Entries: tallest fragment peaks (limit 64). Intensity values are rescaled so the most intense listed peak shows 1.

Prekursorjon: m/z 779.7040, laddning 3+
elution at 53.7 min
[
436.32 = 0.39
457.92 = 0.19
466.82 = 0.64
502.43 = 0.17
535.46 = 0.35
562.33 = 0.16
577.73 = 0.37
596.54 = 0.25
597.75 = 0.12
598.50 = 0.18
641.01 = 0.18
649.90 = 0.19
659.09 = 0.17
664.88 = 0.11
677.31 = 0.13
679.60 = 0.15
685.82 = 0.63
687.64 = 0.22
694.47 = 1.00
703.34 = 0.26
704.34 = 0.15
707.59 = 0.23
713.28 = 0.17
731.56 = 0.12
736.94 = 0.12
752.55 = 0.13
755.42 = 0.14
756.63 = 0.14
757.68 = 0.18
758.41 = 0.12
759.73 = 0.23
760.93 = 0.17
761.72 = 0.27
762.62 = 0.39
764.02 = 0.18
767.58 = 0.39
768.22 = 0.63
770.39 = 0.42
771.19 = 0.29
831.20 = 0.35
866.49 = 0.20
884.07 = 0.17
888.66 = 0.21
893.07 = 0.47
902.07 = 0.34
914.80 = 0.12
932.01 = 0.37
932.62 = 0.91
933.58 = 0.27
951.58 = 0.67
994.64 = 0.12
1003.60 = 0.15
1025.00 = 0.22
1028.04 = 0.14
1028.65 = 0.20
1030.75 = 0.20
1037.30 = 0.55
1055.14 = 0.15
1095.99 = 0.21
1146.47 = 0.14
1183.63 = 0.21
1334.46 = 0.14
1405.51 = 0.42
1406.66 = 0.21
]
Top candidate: YTPLSDPQDETSAPQTAVFNR (99%)
PTMs: none | Backbone bonds with an ion: 12 of 20 | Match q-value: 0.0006 | Precursor neutral mass: 2336.090 Da
Annotated peaks: 436.32 y3, 466.82 y8(2+), 502.43 y9(2+), 535.46 y4, 562.33 b5, 596.54 y11(2+), 659.09 b12-H2O(2+), 677.31 b6, 694.47 b13-H2O(2+), 703.34 b13(2+), 707.59 y6, 831.20 y15(2+), 866.49 b16(2+), 888.66 y16(2+), 893.07 b17-H2O(2+), 902.07 b17(2+), 932.01 y17(2+), 932.62 y8, 933.58 y8 M+1, 951.58 b18(2+), 1003.60 y9, 1025.00 b19(2+), 1037.30 y19(2+), 1146.47 b10, 1334.46 b12, 1405.51 b13, 1406.66 b13 M+1

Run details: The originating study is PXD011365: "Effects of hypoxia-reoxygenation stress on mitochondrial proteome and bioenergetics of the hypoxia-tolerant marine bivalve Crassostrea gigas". The origin of the sample is Magallana gigas. Experimental condition: material: gill mitochondria. Proteolysis was carried out with trypsin. Acquired with CID fragmentation. Fragment masses are of low resolution, good to about 0.5 m/z.